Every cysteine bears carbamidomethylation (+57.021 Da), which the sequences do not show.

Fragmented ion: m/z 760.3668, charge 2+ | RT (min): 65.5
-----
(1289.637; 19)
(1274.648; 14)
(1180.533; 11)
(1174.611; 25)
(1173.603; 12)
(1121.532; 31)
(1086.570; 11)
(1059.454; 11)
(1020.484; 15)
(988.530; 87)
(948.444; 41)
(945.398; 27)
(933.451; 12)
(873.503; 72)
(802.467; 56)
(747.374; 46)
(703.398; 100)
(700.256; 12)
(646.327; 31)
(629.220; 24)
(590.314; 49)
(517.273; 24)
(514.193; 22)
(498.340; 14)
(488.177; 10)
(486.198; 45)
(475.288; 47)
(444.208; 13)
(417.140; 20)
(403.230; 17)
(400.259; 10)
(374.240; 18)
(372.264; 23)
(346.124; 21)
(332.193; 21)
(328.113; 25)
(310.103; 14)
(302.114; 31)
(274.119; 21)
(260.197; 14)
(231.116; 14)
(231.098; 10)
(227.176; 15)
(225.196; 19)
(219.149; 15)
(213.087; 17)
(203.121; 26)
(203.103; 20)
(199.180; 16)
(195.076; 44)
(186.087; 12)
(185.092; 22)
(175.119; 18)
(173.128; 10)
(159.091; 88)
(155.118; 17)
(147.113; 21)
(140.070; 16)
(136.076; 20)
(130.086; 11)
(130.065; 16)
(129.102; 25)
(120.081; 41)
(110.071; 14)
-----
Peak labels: 147.113 y1, 260.197 y2, 374.240 y3, 475.288 y4, 590.314 y5, 703.398 y6, 802.467 y7, 873.503 y8, 988.530 y9, 1174.611 y10, 1289.637 y11, 231.098 b2, 346.124 b3, 129.102 y1-H2O, 130.086 y1-NH3, 213.087 b2-H2O, 328.113 b3-H2O, 514.193 b4-H2O, 629.220 b5-H2O, 700.256 b6-H2O, 203.103 a2, 274.119 int(DW-CO), 302.114 int(DW), 417.140 int(DWD), 444.208 int(LDTN), 488.177 int(DWDA), 159.091 W immonium
Top candidate: ETDWDAVLDTNLK
Confidence in the match: 0.99
Monoisotopic mass: 1518.7202 Da
Precursor mass error: -0.8 ppm
Intensity explained: 53%
Cleavages seen: 11 of 12
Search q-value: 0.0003
Order taken from the database: E1-T2

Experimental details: Digestion enzyme: trypsin. Measured on Orbitrap Exploris 480 (HCD).